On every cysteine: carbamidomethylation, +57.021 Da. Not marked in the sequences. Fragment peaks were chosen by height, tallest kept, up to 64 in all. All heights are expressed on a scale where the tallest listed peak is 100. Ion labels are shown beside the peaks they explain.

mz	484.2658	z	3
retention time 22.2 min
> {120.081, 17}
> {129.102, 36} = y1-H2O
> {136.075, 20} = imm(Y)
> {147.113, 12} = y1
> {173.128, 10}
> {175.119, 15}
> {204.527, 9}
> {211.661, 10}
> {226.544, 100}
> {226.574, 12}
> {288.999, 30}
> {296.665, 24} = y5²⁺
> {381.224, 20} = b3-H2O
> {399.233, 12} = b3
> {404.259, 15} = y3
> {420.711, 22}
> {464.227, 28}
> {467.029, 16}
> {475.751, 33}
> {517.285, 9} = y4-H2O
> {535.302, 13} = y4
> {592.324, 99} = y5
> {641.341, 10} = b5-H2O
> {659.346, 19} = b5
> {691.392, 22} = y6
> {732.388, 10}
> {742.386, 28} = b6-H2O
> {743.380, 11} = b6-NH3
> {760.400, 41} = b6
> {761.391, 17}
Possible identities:
- ELRPYTVGMTRK, 0.99
Chemical formula: C63H107N19O18S | Theoretical neutral mass: 1449.7762 Da | Precursor error: -0.4 ppm | Cleavages seen: 7 of 11 | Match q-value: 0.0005 | Protein: Beta-mannosidase B (FOMPIDRAFT_49536, S8EJV5) | Position in protein: 670-681 | Precursor neutral mass: 1449.776 Da

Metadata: The origin of the sample is Fomitopsis pinicola. Proteins were cut into peptides with trypsin. MS instrument: Orbitrap Exploris 480.